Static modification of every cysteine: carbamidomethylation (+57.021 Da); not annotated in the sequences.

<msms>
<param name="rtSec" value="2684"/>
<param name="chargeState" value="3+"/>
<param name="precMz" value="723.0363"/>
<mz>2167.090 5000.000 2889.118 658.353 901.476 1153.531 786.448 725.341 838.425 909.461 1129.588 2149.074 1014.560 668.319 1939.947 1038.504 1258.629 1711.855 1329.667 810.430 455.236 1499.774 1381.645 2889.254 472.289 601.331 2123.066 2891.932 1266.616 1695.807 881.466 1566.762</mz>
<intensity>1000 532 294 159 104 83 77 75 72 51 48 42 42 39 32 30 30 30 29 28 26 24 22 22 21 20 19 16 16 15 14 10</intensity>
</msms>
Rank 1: ARPMPDGLAEDIDKGEVTPR (very high, 99%)
Precursor error: +6.1 ppm
Bonds covered: 13 of 19
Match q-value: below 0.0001
Neutral mass: 2166.087 Da
Residues whose order the peaks leave open: A1-R2, P3-M4, P5-D6, V17-R20
Fragment matches:
| m/z | ion |
|---|---|
| 455.236 | b9^2 |
| 472.289 | y4 |
| 601.331 | y5 |
| 658.353 | y6 |
| 668.319 | b6 |
| 725.341 | b7 |
| 786.448 | y7 |
| 810.430 | a8 |
| 838.425 | b8 |
| 881.466 | a9 |
| 901.476 | y8 |
| 909.461 | b9 |
| 1014.560 | y9 |
| 1038.504 | b10 |
| 1129.588 | y10 |
| 1153.531 | b11 |
| 1258.629 | y11 |
| 1266.616 | b12 |
| 1329.667 | y12 |
| 1381.645 | b13 |
| 1499.774 | y14 |
| 1566.762 | b15 |
| 1695.807 | b16 |
| 1711.855 | y16 |
| 1939.947 | y18 |
| 2167.090 | parent |

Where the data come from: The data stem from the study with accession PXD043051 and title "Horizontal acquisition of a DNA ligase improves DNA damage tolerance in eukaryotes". The origin of the sample is Adineta vaga. Sample conditions: material: whole animal soluble protein extract. Proteins were proteolysed with trypsin. Which instrument? timsTOF Pro.